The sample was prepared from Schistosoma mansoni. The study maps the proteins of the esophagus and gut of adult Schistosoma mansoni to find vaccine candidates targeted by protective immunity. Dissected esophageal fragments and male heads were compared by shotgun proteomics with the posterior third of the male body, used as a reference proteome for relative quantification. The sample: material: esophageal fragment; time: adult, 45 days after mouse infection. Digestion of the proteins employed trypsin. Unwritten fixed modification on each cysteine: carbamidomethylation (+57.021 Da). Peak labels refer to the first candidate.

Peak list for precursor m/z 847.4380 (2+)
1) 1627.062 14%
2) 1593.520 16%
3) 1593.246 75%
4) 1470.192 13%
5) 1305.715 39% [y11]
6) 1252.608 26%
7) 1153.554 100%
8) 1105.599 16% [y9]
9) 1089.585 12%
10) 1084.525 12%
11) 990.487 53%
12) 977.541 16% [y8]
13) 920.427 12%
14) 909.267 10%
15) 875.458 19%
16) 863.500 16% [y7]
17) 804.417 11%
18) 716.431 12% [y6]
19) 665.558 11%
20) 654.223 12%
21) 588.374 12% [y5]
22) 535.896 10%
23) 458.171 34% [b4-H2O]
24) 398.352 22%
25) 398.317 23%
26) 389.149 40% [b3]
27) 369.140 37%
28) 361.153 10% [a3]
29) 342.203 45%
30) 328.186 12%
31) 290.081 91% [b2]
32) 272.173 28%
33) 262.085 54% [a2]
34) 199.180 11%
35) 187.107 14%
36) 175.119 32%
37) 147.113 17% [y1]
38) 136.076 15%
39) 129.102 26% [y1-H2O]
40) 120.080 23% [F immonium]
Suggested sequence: CEVSIQNFQSQIIK (0.90)
Elemental formula: C73H120N20O24S; Theoretical neutral mass: 1692.8505 Da; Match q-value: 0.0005; Protein match: UPF0587 protein (G4VMI8); Species: Schistosoma mansoni; Observed mass: 1692.861 Da